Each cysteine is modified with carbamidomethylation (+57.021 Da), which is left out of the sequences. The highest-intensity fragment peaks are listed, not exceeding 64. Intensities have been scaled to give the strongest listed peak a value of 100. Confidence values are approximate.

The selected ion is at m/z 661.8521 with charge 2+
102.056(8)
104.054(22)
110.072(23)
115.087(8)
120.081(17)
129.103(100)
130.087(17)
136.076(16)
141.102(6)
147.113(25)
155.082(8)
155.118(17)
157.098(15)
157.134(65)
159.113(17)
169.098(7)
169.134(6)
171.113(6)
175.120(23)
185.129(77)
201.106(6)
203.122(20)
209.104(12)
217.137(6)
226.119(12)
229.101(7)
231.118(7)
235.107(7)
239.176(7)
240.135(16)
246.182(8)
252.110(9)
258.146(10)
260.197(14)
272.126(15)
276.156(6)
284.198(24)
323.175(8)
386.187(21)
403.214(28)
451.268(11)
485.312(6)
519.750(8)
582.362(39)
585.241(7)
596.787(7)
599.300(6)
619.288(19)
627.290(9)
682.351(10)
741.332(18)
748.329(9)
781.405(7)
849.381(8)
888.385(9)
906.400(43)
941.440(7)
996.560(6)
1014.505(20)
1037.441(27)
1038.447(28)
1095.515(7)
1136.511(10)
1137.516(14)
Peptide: GVDFAHNPPQKL (confidence 90%)
PTMs: none | Elemental formula: C60H91N17O17 | Monoisotopic mass: 1321.6779 Da | Explained intensity: 26% | Bonds covered: 6 of 11 | Species: Neurospora crassa | Observed mass: 1321.690 Da | Residues whose order the peaks leave open: G1-V2, F4-H6, P9-Q10, K11-L12
Matched peaks:
- y2+, 260.197
- y4+, 485.312
- y5+, 582.362
- b2+, 157.098
- b3+, 272.126
- b6+, 627.290
- b7+, 741.332
- a2+, 129.103
- int PPQ, 323.175
- int PPQK, 451.268
- immonium H, 110.072
- immonium F, 120.081

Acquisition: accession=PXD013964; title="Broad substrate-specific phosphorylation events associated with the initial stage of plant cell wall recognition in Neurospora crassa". Source species: Neurospora crassa. Experimental condition: strain: FGSC 2489; genotype: wild type; medium: Vogel's salts, pre-grown on 2% sucrose; treatment: D-xylose; dose: 2 mM; time: 2 minute. The proteins were cleaved with trypsin. Acquired on Q Exactive.